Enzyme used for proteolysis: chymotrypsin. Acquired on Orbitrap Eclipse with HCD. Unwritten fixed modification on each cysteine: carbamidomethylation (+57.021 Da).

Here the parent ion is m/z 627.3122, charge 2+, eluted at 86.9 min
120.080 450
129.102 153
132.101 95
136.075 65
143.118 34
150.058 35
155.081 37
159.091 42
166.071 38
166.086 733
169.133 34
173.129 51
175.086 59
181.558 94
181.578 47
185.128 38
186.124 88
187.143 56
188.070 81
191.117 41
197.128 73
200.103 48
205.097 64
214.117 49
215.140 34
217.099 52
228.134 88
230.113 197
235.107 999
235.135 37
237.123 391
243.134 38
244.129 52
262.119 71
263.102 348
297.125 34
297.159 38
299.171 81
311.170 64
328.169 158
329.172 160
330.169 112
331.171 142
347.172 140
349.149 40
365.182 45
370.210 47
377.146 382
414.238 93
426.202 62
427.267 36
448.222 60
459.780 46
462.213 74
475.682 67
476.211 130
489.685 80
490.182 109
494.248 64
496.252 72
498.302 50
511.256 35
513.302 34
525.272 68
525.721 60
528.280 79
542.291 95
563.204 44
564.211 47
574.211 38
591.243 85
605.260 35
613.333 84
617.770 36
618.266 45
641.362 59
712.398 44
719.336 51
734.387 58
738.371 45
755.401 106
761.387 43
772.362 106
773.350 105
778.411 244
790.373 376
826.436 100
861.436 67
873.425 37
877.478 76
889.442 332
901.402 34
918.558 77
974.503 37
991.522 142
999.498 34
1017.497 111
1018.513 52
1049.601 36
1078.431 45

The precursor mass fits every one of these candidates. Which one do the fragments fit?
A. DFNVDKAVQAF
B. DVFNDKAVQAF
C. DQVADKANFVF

A fits best.

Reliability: very high
Explained peaks: 166.086 -> y1+ +F, 237.123 -> y2+ +A, 365.182 -> y3+ +Q, 778.411 -> y7+, 877.478 -> y8+ +V, 991.522 -> y9+ +N, 263.102 -> b2+ +DF, 377.146 -> b3+ +N, 476.211 -> b4+ +V, 591.243 -> b5+ +D, 719.336 -> b6+ +K, 790.373 -> b7+ +A, 889.442 -> b8+ +V, 1017.497 -> b9+ +Q, 347.172 -> y3-H2O+, 761.387 -> y7-NH3+, 974.503 -> y9-NH3+, 574.211 -> b5-NH3+, 772.362 -> b7-H2O+, 773.350 -> b7-NH3+, 999.498 -> b9-H2O+, 235.107 -> a2+, 349.149 -> a3+, 448.222 -> a4+, 186.124 -> int(NV-CO), 200.103 -> int(QA), 214.117 -> int(NV), 228.134 -> int(VQ), 244.129 -> int(DK), 262.119 -> int(FN), 299.171 -> int(AVQ), 370.210 -> int(AVQA), 414.238 -> int(VDKA), 427.267 -> int(KAVQ), 120.080 -> immonium F